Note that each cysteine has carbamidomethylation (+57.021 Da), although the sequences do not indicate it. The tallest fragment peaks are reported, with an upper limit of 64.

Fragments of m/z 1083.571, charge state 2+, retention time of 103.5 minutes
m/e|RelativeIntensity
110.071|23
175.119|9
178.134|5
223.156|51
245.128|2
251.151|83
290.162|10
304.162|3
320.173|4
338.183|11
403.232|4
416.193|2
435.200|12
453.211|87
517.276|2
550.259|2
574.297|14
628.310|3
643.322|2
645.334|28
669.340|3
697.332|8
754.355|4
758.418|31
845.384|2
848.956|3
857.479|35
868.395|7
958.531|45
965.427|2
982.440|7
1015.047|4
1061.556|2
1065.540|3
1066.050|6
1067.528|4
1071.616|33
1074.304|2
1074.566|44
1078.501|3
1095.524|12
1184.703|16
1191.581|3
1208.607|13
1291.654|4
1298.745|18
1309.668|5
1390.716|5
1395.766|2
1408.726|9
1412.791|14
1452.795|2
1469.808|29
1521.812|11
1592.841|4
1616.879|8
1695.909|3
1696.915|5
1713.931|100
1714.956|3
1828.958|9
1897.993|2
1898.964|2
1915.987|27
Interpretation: HLSDPFGNNLLTVIAGNVER, very high, 99%
Modified residues: none | Monoisotopic mass: 2165.1229 Da | Intensity explained: 96% | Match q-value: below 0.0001 | Taxon: Pisum sativum | Observed mass: 2165.127 Da | Residues whose order the peaks leave open: none
Peak annotations:
110.071: imm H
175.119: y1
223.156: a2
245.128: int(PF)
251.151: b2
304.162: y2
320.173: b3-H2O
338.183: b3
403.232: y3
416.193: int(PFGN)
435.200: b4-H2O
453.211: b4
517.276: y4
550.259: b5
574.297: y5
628.310: y6-NH3
643.322: int(PFGNNL)
645.334: y6
669.340: a6
697.332: b6
754.355: b7
758.418: y7
848.956: y16-NH3(2+)
857.479: y8
868.395: b8
958.531: y9
982.440: b9
1015.047: y19(2+)
1067.528: a10
1071.616: y10
1074.566: p-H2O(2+)
1078.501: b10-NH3
1095.524: b10
1184.703: y11
1191.581: b11-NH3
1208.607: b11
1291.654: b12-H2O
1298.745: y12
1309.668: b12
1390.716: b13-H2O
1395.766: y13-NH3
1408.726: b13
1412.791: y13
1452.795: y14-NH3
1469.808: y14
1521.812: b14
1592.841: b15
1616.879: y15
1695.909: y16-H2O
1696.915: y16-NH3
1713.931: y16
1828.958: y17
1897.993: y18-H2O
1898.964: y18-NH3
1915.987: y18

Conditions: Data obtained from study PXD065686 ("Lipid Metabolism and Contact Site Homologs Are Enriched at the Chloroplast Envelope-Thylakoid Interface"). The biological source of the sample is Lathyrus oleraceus. Recorded for this sample: material: chloroplast membrane fraction; extract: sucrose gradient membrane fraction, in-gel tryptic digest. Proteolytic enzyme: trypsin. Recorded on Orbitrap Eclipse.